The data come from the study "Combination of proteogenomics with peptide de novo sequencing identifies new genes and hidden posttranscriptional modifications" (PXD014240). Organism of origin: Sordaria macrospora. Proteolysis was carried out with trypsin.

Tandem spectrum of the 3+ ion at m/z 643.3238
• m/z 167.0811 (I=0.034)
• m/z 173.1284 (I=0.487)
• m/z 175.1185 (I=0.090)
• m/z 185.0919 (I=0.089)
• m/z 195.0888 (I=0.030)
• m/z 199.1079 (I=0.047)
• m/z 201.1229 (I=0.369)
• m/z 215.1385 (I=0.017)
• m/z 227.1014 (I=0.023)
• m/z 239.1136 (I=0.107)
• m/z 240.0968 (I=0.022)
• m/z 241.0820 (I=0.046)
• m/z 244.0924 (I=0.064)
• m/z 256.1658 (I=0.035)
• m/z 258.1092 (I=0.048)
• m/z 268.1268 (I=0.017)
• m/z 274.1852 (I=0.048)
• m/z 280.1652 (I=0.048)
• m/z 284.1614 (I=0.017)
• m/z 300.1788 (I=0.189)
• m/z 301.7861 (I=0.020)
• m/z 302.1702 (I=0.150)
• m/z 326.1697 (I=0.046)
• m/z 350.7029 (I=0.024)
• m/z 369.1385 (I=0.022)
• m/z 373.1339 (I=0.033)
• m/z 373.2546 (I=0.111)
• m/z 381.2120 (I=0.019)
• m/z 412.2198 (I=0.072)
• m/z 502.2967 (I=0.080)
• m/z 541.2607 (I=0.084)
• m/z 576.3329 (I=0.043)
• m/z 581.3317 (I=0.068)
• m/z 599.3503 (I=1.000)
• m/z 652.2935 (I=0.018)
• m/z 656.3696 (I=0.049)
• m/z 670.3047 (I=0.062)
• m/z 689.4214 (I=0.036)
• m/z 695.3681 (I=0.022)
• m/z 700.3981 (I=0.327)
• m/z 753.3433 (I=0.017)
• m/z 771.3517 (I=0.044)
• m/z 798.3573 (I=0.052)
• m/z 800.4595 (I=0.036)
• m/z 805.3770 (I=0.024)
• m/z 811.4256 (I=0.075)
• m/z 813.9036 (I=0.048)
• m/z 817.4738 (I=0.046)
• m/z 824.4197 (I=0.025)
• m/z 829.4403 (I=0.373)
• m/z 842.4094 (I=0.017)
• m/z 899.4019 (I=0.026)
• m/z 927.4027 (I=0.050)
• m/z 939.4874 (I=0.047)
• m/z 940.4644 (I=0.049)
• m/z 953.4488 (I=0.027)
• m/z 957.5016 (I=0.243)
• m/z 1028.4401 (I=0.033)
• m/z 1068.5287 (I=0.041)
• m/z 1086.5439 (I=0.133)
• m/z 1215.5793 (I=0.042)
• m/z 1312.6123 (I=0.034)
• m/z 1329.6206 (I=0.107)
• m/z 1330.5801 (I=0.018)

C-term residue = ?
Arginine, written R.

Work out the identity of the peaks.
[(167.08, "int(PS-H2O)"), (173.13, "a2"), (175.12, "y1"), (185.09, "int(PS)"), (199.11, "int(TP)"), (201.12, "b2"), (215.14, "int(LT)"), (227.10, "int(PE)"), (240.10, "int(EQ-H2O)"), (244.09, "int(NE)"), (258.11, "int(EQ)"), (274.19, "y2"), (284.16, "b3-H2O"), (300.18, "y5^2"), (302.17, "b3"), (326.17, "int(PEV)"), (350.70, "y6^2"), (373.13, "int(NEE)"), (373.25, "y3"), (381.21, "b4-H2O"), (412.22, "int(PSIN)"), (502.30, "y4"), (541.26, "int(PSINE)"), (581.33, "b6-H2O"), (670.30, "int(PSINEE)"), (695.37, "b7-H2O"), (700.40, "y6"), (811.43, "y7-H2O"), (813.90, "y14^2"), (824.42, "b8-H2O"), (829.44, "y7"), (939.49, "y8-H2O"), (940.46, "y8-NH3"), (953.45, "b9-H2O"), (957.50, "y8"), (1068.53, "y9-H2O"), (1086.54, "y9"), (1215.58, "y10"), (1329.62, "b12")]

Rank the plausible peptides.
SLTPSINEEQETPEVVR
Estimated confidence: 99%

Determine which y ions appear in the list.
y1, y2, y3, y4, y5, y6, y7, y8, y9, y10 and y14.